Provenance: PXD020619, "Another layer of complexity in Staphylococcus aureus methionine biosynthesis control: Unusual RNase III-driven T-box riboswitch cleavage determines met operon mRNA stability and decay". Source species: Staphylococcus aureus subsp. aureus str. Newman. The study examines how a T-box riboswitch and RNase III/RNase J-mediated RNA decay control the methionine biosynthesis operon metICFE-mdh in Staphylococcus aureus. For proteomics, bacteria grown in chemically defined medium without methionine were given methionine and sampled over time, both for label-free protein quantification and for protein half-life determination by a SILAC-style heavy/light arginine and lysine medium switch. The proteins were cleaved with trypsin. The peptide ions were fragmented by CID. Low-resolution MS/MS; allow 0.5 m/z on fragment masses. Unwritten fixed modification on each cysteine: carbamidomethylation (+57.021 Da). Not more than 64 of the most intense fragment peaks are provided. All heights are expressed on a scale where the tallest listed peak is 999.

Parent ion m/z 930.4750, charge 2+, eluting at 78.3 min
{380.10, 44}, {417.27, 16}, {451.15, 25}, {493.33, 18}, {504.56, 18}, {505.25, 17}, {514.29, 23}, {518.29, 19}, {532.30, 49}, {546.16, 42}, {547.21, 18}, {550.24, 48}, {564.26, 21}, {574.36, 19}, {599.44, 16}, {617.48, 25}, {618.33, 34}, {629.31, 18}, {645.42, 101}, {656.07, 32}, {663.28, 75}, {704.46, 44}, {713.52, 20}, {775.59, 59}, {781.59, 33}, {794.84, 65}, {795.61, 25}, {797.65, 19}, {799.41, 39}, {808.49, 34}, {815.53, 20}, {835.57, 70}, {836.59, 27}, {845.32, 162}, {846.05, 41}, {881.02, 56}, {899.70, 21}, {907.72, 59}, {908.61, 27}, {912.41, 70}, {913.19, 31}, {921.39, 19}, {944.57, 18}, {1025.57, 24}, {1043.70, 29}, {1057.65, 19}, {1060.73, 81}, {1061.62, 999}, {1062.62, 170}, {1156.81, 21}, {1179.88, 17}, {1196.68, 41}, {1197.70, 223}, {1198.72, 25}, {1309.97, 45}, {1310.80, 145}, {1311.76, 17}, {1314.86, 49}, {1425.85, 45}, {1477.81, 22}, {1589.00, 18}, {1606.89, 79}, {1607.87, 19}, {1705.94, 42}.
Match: VATYDLK(+8.01)PEMSAYEVK(+8.01) (0.99)
Modifications: a heavy SILAC label on K7 and a heavy SILAC label on K16; Elemental formula: C71[13C]12H130N14[15N]4O27S; Mass error: -0.2 ppm; Intensity explained: 69%; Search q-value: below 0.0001; Protein's organism: Staphylococcus aureus
Fragment assignments: 1061.62 y9+, 1197.70 y10+, 1062.62 y9+ isotope, 845.32 y14++ or b15-NH3++, 1310.80 y11+, 645.42 b6-H2O+, 1606.89 b14+, 835.57 y7+, 881.02 y15++, 1314.86 b12+, 532.30 b5-H2O+, 550.24 b5+, 1425.85 y12+, 704.46 y6+, 1705.94 b15+, 799.41 b7+, 781.59 b7-H2O+, 656.07 y11++, 1043.70 y9-H2O+, 836.59 y7+ isotope, 617.48 y5+, 1198.72 y10+ isotope, 1025.57 b9+, 1477.81 b13+, 1156.81 b10+, 1607.87 b14+ isotope, 1311.76 y11+ isotope, 417.27 b4-H2O+